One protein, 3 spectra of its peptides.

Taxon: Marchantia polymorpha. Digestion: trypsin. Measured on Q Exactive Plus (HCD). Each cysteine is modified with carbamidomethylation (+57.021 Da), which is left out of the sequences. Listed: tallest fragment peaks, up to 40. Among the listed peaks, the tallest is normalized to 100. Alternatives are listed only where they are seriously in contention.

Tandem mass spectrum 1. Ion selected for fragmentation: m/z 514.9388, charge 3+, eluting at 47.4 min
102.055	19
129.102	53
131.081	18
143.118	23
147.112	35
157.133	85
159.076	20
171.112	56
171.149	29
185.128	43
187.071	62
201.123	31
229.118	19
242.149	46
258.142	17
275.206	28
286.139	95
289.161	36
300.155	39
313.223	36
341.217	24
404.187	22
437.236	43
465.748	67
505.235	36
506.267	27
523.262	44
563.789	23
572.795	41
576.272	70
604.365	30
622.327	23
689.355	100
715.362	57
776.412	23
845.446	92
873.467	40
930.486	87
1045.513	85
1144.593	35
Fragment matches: 102.055 is imm. E | 129.102 is y1-H2O+ | 143.118 is a2+ | 147.112 is y1+ | 159.076 is int. GE-CO | 171.112 is b2+ | 187.071 is int. GE | 201.123 is int. SL | 229.118 is int. EV | 258.142 is int. EK | 275.206 is y2+ | 286.139 is int. GEV | 300.155 is b3+ | 437.236 is y8++ | 465.748 is y9++ | 523.262 is y10++ | 563.789 is y11-H2O++ | 572.795 is y11++ | 604.365 is y5+ | 622.327 is y12++ | 715.362 is y14++ | 776.412 is y7+ | 873.467 is y8+ | 930.486 is y9+ | 1045.513 is y10+
Suggested sequence: IGEVVDGPGDSLEKK
Confidence in the match: very strong
Other contenders: none

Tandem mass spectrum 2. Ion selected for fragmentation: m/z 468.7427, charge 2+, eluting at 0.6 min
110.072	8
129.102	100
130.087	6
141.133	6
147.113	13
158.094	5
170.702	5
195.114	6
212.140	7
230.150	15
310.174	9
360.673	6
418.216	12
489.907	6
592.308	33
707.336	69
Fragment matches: 129.102 is y1-H2O+ | 130.087 is y1-NH3+ | 147.113 is y1+ | 212.140 is b2-H2O+ | 230.150 is b2+ | 310.174 is y2+ | 418.216 is y7++ | 592.308 is y5+ | 707.336 is y6+
Suggested sequence: TKDGPQYK
Confidence in the match: very strong
Other contenders: none

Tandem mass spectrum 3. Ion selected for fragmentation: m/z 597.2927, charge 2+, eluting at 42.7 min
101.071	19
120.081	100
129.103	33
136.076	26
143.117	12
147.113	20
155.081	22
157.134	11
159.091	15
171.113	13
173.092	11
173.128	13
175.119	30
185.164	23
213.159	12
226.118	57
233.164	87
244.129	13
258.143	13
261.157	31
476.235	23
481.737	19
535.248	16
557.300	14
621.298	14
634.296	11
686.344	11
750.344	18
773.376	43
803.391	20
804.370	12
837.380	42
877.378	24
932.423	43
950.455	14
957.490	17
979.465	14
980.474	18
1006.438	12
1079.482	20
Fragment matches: 155.081 is b2-H2O+ | 173.092 is b2+ | 175.119 is y1+ | 226.118 is b3-H2O+ | 244.129 is b3+ | 557.300 is y5-CH4SO+ | 621.298 is y5+ | 686.344 is y6-CH4SO+ | 750.344 is y6+ | 773.376 is y7-CH4SO+ | 837.380 is y7+ | 950.455 is y8+
Suggested sequence: ATALSEGELM(ox)R
Confidence in the match: very strong
Other contenders: none

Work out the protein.
Phospholipase A-2-activating protein (AXG93_1587s1290, A0A176WP14).

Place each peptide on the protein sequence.
TKDGPQYK (2-9), IGEVVDGPGDSLEKK (371-385), ATALSEGELMR (540-550).

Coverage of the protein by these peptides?
A total of 34 of 758 residues (4%).